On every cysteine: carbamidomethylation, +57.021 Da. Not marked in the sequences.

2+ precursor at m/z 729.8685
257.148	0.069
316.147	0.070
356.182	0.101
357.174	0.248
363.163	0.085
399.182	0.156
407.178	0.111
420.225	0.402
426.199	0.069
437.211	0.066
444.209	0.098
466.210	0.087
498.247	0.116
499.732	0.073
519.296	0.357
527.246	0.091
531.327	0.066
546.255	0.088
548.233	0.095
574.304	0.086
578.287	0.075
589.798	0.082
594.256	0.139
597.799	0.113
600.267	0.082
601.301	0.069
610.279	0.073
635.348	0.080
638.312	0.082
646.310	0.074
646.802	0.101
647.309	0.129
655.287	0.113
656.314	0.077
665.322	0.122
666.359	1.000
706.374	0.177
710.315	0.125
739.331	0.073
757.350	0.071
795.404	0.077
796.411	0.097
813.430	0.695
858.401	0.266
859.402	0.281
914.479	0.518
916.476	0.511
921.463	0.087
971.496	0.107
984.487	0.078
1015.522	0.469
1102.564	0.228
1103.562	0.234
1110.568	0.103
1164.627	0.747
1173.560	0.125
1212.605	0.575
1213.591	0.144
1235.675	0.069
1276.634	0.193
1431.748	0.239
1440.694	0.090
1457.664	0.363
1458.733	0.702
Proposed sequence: LDQSTTFFVCLK (firm, 99%)
PTMs: only the fixed ones; Elemental formula: C66H103N15O20S; Intensity explained: 48%; Bond coverage: 7 of 11; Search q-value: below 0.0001; Order taken from the database: L1-Q3, C10-K12
Peaks accounted for:
m/z 420.225: y3
m/z 519.296: y4
m/z 666.359: y5
m/z 813.430: y6
m/z 914.479: y7
m/z 1015.522: y8
m/z 1102.564: y9
m/z 357.174: b3
m/z 444.209: b4
m/z 646.310: b6
m/z 796.411: y6-NH3
m/z 1212.605: y10-H2O
m/z 1213.591: y10-NH3
m/z 426.199: b4-H2O
m/z 527.246: b5-H2O
m/z 1458.733: precursor
m/z 1103.562: y9 M+1

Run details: Enzyme: trypsin. The measurements were made on timsTOF Pro.